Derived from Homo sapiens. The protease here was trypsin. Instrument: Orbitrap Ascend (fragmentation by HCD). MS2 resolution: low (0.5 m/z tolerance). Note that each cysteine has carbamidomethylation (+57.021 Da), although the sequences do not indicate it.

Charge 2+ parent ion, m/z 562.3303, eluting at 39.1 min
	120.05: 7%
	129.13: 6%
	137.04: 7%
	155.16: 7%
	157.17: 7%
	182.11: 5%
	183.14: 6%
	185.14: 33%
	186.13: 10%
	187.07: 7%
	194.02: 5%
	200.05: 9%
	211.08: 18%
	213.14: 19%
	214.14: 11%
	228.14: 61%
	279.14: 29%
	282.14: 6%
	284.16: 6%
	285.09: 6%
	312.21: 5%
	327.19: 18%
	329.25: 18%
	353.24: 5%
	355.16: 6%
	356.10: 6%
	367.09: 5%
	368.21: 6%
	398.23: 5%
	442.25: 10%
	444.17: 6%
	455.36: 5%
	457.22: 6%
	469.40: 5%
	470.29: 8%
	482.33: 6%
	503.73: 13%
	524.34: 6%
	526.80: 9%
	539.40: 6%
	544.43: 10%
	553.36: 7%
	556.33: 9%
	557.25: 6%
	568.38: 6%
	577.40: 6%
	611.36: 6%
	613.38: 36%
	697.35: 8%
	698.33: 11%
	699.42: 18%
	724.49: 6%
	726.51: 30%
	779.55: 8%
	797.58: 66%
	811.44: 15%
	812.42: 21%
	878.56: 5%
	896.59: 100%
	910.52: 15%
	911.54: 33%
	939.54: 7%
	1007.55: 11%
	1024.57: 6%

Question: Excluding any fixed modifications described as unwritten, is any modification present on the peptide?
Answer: Yes, it bears a heavy SILAC label on K11.

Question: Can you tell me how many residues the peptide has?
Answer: Its length is 11 residues.

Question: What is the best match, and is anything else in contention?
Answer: VQVALGNISSK(+8.01) 0.99

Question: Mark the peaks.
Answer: 155.16 y1, 329.25 y3, 442.25 y4, 556.33 y5, 613.38 y6, 726.51 y7, 797.58 y8, 896.59 y9, 1024.57 y10, 228.14 b2, 327.19 b3, 398.23 b4, 568.38 b6, 312.21 y3-NH3, 539.40 y5-NH3, 779.55 y8-H2O, 878.56 y9-H2O, 1007.55 y10-NH3, 211.08 b2-NH3, 200.05 a2, 553.36 parent-H2O++

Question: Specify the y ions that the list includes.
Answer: y1, y3, y4, y5, y6, y7, y8, y9 and y10.